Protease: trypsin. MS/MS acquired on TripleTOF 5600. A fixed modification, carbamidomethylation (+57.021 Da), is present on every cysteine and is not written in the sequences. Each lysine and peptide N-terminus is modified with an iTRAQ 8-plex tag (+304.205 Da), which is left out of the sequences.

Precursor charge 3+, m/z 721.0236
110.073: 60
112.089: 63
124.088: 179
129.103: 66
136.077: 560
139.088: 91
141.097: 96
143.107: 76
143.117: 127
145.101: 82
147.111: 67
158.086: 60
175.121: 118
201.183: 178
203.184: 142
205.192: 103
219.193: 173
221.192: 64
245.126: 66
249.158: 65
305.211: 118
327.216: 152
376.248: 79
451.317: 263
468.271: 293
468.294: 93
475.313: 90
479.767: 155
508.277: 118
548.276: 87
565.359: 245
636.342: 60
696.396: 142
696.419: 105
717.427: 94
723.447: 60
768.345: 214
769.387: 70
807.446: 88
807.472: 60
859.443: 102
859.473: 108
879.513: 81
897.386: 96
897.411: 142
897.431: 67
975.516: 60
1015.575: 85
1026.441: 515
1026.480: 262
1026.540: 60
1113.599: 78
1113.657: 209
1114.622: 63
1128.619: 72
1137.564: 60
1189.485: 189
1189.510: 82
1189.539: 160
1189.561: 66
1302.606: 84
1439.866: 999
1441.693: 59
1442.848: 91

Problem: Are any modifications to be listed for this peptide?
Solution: None.

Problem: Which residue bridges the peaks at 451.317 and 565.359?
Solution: The separation is 114.042, consistent with asparagine (N) at residue mass 114.043.

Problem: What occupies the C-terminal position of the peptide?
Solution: The residue is lysine (K).

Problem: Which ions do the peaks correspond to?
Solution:
y1	451.32
y2	565.36
y3	696.40
y4	859.47
b6	897.41
b7	1026.44
b8	1189.51
b9	1302.61
immonium Y	136.08
intact tag	305.21

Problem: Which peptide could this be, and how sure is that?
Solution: SSSSDEEYIYMNK
Confidence in the match: 0.99
Next best: -